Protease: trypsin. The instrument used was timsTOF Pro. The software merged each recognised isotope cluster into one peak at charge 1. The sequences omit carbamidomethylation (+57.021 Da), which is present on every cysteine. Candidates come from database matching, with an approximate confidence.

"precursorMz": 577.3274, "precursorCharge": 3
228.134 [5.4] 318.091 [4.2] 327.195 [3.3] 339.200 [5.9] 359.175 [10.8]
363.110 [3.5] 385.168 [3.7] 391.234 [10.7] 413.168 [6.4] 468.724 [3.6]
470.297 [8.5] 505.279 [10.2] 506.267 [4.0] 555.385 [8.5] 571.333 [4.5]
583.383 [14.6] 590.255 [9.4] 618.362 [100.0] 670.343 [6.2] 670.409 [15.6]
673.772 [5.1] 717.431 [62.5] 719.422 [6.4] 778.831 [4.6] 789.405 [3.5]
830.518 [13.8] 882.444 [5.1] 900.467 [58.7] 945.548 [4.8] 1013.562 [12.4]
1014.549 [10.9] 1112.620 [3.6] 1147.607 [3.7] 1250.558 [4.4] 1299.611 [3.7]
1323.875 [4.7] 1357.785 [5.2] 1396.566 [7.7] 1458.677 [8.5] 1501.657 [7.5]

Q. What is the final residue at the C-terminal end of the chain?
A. Lysine, K.

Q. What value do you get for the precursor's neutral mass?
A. 1728.960 Da, which is the difference m/z − 1.00728 multiplied by 3.

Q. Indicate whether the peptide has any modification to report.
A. Yes, the peptide is modified: deamidation on N7.

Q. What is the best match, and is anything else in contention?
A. KLDILSN[Deamidated]DLVINMLK [very strong]

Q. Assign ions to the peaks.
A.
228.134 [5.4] [int IN] 318.091 [4.2] [int SN[Deamidated]D] 327.195 [3.3] [b6-NH3²⁺] 339.200 [5.9] [b3-H2O] 359.175 [10.8] [int INM]
363.110 [3.5] [n/a] 385.168 [3.7] [n/a] 391.234 [10.7] [y3] 413.168 [6.4] [n/a] 468.724 [3.6] [n/a]
470.297 [8.5] [b4] 505.279 [10.2] [y4] 506.267 [4.0] [n/a] 555.385 [8.5] [a5] 571.333 [4.5] [precursor-H2O³⁺]
583.383 [14.6] [b5] 590.255 [9.4] [n/a] 618.362 [100.0] [y5] 670.343 [6.2] [n/a] 670.409 [15.6] [b6]
673.772 [5.1] [n/a] 717.431 [62.5] [y6] 719.422 [6.4] [n/a] 778.831 [4.6] [n/a] 789.405 [3.5] [n/a]
830.518 [13.8] [y7] 882.444 [5.1] [b8-H2O] 900.467 [58.7] [b8] 945.548 [4.8] [y8] 1013.562 [12.4] [b9]
1014.549 [10.9] [n/a] 1112.620 [3.6] [b10] 1147.607 [3.7] [y10] 1250.558 [4.4] [n/a] 1299.611 [3.7] [n/a]
1323.875 [4.7] [n/a] 1357.785 [5.2] [n/a] 1396.566 [7.7] [n/a] 1458.677 [8.5] [n/a] 1501.657 [7.5] [n/a]

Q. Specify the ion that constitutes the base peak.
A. m/z 618.362: y5, the last 5 residues (INMLK), charge 1+.